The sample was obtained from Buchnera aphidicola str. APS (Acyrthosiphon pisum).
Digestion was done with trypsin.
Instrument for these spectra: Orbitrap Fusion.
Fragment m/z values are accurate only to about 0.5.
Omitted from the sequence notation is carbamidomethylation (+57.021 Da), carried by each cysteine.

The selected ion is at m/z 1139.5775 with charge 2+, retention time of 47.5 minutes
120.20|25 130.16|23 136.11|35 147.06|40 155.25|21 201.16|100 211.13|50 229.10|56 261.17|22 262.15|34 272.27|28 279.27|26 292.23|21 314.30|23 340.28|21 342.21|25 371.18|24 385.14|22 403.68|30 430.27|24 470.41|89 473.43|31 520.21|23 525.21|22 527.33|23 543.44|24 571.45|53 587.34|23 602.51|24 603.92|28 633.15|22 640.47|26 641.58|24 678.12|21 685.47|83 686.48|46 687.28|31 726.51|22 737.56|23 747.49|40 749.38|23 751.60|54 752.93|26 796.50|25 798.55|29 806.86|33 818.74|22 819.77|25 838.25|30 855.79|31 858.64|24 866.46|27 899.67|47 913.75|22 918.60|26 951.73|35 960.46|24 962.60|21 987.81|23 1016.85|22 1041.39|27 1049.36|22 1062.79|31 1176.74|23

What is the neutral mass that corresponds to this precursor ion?
2277.140 Da, i.e. (m/z − 1.00728) × 2.

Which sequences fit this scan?
DIISNDSDLENYTINTPLIK (prob. 0.99)

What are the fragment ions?
130.16 -> y1-NH3+ | 136.11 -> Imm-Y | 147.06 -> y1+ | 201.16 -> a2+ | 211.13 -> b2-H2O+ | 229.10 -> b2+ | 314.30 -> a3+ | 342.21 -> b3+ | 470.41 -> y4+ | 543.44 -> b5+ | 571.45 -> y5+ | 685.47 -> y6+ | 686.48 -> y6+ isotope | 798.55 -> y7+ | 899.67 -> y8+ | 1062.79 -> y9+ | 1176.74 -> y10+